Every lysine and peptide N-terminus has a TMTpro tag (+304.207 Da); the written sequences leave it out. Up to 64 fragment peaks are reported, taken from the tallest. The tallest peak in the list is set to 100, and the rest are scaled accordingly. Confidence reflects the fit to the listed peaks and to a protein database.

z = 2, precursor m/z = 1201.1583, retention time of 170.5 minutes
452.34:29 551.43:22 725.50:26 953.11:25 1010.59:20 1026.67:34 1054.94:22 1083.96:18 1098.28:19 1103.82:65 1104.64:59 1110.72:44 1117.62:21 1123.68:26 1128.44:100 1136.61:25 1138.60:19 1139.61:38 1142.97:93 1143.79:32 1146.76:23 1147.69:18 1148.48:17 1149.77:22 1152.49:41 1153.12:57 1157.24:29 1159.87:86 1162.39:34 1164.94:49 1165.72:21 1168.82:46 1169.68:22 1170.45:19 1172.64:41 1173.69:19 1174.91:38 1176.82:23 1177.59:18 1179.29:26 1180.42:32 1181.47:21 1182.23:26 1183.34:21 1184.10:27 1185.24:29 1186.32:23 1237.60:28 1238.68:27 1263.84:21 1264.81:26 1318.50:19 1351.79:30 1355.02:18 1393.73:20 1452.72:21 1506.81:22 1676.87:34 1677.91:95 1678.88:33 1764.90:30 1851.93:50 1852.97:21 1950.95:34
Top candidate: FVSSPQTIVELFFQEVAR (very likely, 90%)
Mods: only the fixed ones
Share of listed intensity explained: 14%
Bonds covered: 5 of 17
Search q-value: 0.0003
Assigned peaks:
452.34,b1
551.43,b2
725.50,b4
1136.61,a8
1138.60,y9
1146.76,b8-H2O
1164.94,b8
1237.60,y10
1238.68,y10 isotope
1263.84,b9
1676.87,y14

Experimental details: The biological material was derived from Homo sapiens. Recorded for this sample: strain: HEK293T; material: cultured cells; extract: AHA-labelled newly synthesized proteins, streptavidin enrichment. Peptides were generated by digestion with trypsin. Recorded with CID fragmentation (instrument: Orbitrap Fusion Lumos). Fragment m/z values are accurate only to about 0.5.